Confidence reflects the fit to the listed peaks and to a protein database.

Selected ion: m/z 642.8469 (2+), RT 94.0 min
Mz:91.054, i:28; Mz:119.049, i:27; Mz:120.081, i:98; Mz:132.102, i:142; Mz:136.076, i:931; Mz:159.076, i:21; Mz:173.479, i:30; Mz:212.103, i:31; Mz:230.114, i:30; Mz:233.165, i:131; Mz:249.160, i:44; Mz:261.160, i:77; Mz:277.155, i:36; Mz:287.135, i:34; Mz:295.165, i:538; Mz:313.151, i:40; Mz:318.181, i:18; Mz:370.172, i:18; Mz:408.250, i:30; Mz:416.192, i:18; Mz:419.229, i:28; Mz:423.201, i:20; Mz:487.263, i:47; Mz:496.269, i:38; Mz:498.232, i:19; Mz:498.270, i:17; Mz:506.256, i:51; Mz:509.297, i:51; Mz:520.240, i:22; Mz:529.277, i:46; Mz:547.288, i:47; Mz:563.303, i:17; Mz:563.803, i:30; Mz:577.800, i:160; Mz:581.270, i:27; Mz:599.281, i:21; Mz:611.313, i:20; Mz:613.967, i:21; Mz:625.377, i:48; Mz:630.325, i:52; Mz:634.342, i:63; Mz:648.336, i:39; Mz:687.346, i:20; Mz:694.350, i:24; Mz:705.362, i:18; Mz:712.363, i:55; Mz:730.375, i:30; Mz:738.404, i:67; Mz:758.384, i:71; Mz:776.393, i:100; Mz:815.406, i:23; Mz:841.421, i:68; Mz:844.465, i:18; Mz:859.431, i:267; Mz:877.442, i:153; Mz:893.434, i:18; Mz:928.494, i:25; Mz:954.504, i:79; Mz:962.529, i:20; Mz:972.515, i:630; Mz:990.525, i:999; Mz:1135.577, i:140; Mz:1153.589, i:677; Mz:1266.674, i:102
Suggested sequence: FIGTGATGATLYL
Estimated confidence: 0.99
Modified residues: none
Elemental formula: C60H93N13O18
Theoretical neutral mass: 1283.6762 Da
Mass error: +2.4 ppm
Matched intensity: 81%
Bond coverage: 10 of 12
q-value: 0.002
Source protein: Cytochrome c oxidase subunit NDUFA4 (NDUFA4, O00483)
Position in protein: 21-33
Species: Homo sapiens
Measured neutral mass: 1283.679 Da
Annotation:
Mz:91.054, i:28, ion:?; Mz:119.049, i:27, ion:?; Mz:120.081, i:98, ion:F immonium; Mz:132.102, i:142, ion:y1; Mz:136.076, i:931, ion:Y immonium; Mz:159.076, i:21, ion:int GT; Mz:173.479, i:30, ion:?; Mz:212.103, i:31, ion:int TGA-18; Mz:230.114, i:30, ion:int TGA; Mz:233.165, i:131, ion:a2; Mz:249.160, i:44, ion:?; Mz:261.160, i:77, ion:b2; Mz:277.155, i:36, ion:y2-18; Mz:287.135, i:34, ion:int GTGA; Mz:295.165, i:538, ion:y2; Mz:313.151, i:40, ion:?; Mz:318.181, i:18, ion:b3; Mz:370.172, i:18, ion:?; Mz:408.250, i:30, ion:y3; Mz:416.192, i:18, ion:?; Mz:419.229, i:28, ion:b4; Mz:423.201, i:20, ion:?; Mz:487.263, i:47, ion:?; Mz:496.269, i:38, ion:?; Mz:498.232, i:19, ion:?; Mz:498.270, i:17, ion:?; Mz:506.256, i:51, ion:?; Mz:509.297, i:51, ion:y4; Mz:520.240, i:22, ion:?; Mz:529.277, i:46, ion:b6-18; Mz:547.288, i:47, ion:b6; Mz:563.303, i:17, ion:?; Mz:563.803, i:30, ion:?; Mz:577.800, i:160, ion:?; Mz:581.270, i:27, ion:?; Mz:599.281, i:21, ion:?; Mz:611.313, i:20, ion:?; Mz:613.967, i:21, ion:?; Mz:625.377, i:48, ion:?; Mz:630.325, i:52, ion:b7-18; Mz:634.342, i:63, ion:?; Mz:648.336, i:39, ion:b7; Mz:687.346, i:20, ion:b8-18; Mz:694.350, i:24, ion:?; Mz:705.362, i:18, ion:b8; Mz:712.363, i:55, ion:?; Mz:730.375, i:30, ion:?; Mz:738.404, i:67, ion:y7; Mz:758.384, i:71, ion:b9-18; Mz:776.393, i:100, ion:b9; Mz:815.406, i:23, ion:?; Mz:841.421, i:68, ion:?; Mz:844.465, i:18, ion:?; Mz:859.431, i:267, ion:b10-18; Mz:877.442, i:153, ion:b10; Mz:893.434, i:18, ion:?; Mz:928.494, i:25, ion:?; Mz:954.504, i:79, ion:?; Mz:962.529, i:20, ion:a11; Mz:972.515, i:630, ion:b11-18; Mz:990.525, i:999, ion:b11; Mz:1135.577, i:140, ion:b12-18; Mz:1153.589, i:677, ion:b12; Mz:1266.674, i:102, ion:?

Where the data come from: The sample was obtained from Homo sapiens. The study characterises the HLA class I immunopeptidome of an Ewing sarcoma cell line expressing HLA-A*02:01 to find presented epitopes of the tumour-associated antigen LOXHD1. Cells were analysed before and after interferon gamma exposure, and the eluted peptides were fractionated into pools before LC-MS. Recorded for this sample: run type: fraction series; strain: SK-N-MC expressing HLA-A*02:01; material: cells; health: Ewing sarcoma; treatment: untreated; extract: HLA class I peptides (bb7.2 immunoprecipitation); fraction: 10. Enzyme: none (no digestion step). Data acquired on Orbitrap Fusion.